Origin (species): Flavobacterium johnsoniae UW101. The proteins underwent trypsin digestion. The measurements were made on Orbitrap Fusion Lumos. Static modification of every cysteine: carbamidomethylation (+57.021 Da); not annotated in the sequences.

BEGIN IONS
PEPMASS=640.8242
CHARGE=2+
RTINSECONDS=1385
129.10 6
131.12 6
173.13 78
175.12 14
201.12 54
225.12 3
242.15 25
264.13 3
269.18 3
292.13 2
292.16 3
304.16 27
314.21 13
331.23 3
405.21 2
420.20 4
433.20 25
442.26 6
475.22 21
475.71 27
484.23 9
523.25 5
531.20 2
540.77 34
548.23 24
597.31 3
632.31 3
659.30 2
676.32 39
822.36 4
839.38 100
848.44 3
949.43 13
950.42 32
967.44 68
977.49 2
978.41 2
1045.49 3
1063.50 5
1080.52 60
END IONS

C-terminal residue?
R (arginine).

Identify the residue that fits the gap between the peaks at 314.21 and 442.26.
The spacing of 128.05 matches glutamine (Q), whose residue mass is 128.06.

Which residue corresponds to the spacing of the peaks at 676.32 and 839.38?
The interval measures 163.06 and matches tyrosine (Y), residue mass 163.06.

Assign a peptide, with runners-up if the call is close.
SIIQYKDEER
Confidence: 99%

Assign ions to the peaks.
173.13 a2, 175.12 y1, 201.12 b2, 242.15 int(IQ), 264.13 int(QY-CO), 292.13 int(QY), 292.16 int(YK), 304.16 y2, 314.21 b3, 405.21 int(IQY), 420.20 y6^2+, 433.20 y3, 442.26 b4, 475.22 y7-H2O^2+, 475.71 y7-NH3^2+, 484.23 y7^2+, 531.20 y4-NH3, 540.77 y8^2+, 548.23 y4, 597.31 y9^2+, 632.31 precursor-NH3^2+, 659.30 y5-NH3, 676.32 y5, 822.36 y6-NH3, 839.38 y6, 848.44 b7, 949.43 y7-H2O, 950.42 y7-NH3, 967.44 y7, 977.49 b8, 1063.50 y8-NH3, 1080.52 y8

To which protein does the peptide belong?
Uncharacterized protein (Fjoh_4931, A5FA37), residues 266 to 275.

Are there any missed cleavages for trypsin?
1 missed, following K6.

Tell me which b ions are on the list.
b2, b3, b4, b7 and b8.